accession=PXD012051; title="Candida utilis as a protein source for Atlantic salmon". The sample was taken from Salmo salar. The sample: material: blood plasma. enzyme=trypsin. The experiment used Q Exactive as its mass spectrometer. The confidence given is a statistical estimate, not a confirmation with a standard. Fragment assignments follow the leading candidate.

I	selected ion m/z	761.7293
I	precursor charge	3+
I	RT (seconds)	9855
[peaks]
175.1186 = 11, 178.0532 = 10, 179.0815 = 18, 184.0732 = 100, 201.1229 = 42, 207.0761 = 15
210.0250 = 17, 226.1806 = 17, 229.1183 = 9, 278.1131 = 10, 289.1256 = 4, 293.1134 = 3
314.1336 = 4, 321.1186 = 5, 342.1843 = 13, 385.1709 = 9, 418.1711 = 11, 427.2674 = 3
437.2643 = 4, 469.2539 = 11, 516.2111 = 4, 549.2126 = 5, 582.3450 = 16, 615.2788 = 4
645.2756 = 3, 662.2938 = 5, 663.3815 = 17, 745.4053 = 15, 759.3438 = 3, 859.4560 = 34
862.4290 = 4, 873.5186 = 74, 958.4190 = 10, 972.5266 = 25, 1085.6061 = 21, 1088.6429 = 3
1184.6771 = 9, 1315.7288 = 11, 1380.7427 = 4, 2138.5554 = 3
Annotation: y1 +R = 175.12; y5 = 663.38; y7 +PI = 873.52; y7^2 = 437.26; b1 +(+43.01)-Y = 207.08; b2 +N = 321.12; b3 +P = 418.17; b4 +M = 549.21; b5 +L = 662.29; b5-NH3 = 645.28; a1 = 179.08; int PML = 342.18
Possible identities:
1) (+43.01)-YNPMLIEYETLPIFELVR, probability 40%
2) anything else, probability 60%
Neutral mass: 2282.166 Da